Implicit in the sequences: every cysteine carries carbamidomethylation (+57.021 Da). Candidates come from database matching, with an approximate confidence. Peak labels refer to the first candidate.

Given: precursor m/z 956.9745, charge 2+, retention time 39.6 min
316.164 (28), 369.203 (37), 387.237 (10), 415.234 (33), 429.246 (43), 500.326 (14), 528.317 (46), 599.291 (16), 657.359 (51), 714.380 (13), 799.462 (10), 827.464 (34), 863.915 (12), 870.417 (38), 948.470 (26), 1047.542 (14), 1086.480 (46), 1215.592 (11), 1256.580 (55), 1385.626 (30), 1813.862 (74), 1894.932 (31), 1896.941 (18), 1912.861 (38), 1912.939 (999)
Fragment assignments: 369.20 (y3); 599.29 (y5); 870.42 (y8); 1086.48 (y10); 1256.58 (y12); 1385.63 (y13); 1813.86 (y17); 415.23 (b4); 528.32 (b5); 657.36 (b6); 714.38 (b7); 827.46 (b8); 1215.59 (b12); 387.24 (a4); 948.47 (precursor-NH3^2); 1912.94 (precursor); 316.16 (internal-PFA); 429.25 (internal-PFAI)
Candidate sequences:
1. VPFAIEGIESGDVTEGHR - very strong
Precursor mass error: +0.9 ppm | Protein: Glycine--tRNA ligase beta subunit (glyS, A0A0H3C804) | Species: Caulobacter vibrioides | Order not fixed by the main ion series: P2-A4, E9-S10, G11-D12, T14-E15, G16-R18

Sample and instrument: Taxonomy: Caulobacter vibrioides NA1000. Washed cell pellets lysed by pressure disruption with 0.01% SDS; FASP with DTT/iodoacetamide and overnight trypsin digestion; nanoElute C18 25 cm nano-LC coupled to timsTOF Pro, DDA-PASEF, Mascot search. Recorded for this sample: strain: NA1000; material: whole cells. The digest was prepared with trypsin. MS/MS acquired on timsTOF Pro.